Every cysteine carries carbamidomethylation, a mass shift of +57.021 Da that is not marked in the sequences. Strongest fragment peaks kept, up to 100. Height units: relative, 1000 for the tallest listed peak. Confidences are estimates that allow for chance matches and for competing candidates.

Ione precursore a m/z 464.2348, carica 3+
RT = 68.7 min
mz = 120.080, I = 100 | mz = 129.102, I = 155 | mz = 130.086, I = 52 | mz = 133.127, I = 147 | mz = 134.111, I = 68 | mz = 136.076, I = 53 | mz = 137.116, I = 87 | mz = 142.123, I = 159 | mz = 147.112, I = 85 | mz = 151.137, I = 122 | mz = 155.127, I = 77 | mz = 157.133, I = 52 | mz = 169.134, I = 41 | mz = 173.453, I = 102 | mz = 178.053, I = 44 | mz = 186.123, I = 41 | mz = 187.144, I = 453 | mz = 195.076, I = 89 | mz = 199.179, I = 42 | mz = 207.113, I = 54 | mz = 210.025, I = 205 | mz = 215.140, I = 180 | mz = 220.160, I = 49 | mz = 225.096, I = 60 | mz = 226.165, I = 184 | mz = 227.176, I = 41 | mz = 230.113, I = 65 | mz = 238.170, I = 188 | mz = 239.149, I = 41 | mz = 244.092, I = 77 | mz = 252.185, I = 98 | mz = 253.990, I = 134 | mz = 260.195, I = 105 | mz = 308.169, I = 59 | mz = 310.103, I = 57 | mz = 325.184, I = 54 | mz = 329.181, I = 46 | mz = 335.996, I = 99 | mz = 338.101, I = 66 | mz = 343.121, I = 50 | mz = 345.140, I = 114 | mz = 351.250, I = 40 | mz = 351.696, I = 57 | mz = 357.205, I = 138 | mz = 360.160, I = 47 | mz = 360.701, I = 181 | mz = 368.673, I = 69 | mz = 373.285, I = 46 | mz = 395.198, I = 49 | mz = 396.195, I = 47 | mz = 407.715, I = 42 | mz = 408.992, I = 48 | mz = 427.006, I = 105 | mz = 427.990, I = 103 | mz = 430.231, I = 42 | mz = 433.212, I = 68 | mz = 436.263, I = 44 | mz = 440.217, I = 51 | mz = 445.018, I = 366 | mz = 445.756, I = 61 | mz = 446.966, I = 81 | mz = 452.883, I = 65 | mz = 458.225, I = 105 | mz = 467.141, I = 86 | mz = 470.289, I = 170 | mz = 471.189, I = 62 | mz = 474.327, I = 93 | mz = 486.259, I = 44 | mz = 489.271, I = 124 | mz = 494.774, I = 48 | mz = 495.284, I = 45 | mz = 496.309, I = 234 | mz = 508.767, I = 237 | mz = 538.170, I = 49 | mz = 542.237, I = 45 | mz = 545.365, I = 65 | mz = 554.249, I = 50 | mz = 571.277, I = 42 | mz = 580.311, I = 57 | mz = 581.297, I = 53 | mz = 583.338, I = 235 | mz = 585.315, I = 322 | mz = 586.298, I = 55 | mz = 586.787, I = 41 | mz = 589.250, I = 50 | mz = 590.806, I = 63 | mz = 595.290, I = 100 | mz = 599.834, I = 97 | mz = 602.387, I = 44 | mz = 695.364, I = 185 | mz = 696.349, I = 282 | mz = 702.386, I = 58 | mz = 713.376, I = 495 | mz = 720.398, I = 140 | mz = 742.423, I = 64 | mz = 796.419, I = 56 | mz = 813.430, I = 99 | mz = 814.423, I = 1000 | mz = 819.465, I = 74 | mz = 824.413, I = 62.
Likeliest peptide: NPSDSAVHSPFTK(+4)
ID confidence: 99%
Other candidates: none
PTMs: a SILAC label on K13
Chemical formula: C60H87[2H]4N17O21
Monoisotopic mass: 1389.6827 Da
Precursor error: -0.1 ppm
Explained intensity: 18%
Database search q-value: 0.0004
Taxon: Homo sapiens
Stretches of unproven order: N1-D4, P10-F11
Peak identities: 120.08 -> imm. F, 133.13 -> y1-18, 134.11 -> y1-17, 151.14 -> y1, 195.08 -> b2-17, 252.19 -> y2, 351.70 -> y6-18^2, 360.70 -> y6^2, 445.76 -> y8^2, 458.23 -> precursor-18^3, 489.27 -> y9^2, 496.31 -> y4, 581.30 -> y11-18^2, 583.34 -> y5, 702.39 -> y6-18, 720.40 -> y6, 819.47 -> y7

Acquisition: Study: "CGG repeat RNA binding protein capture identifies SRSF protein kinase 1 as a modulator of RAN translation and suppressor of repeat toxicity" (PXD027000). The analysed material came from Homo sapiens. Sample conditions: strain: HEK293T; material: cells; extract: FLAG pull-down of PP7-tagged RNA. Proteins were proteolysed with trypsin. Recorded with HCD fragmentation (instrument: Orbitrap Fusion).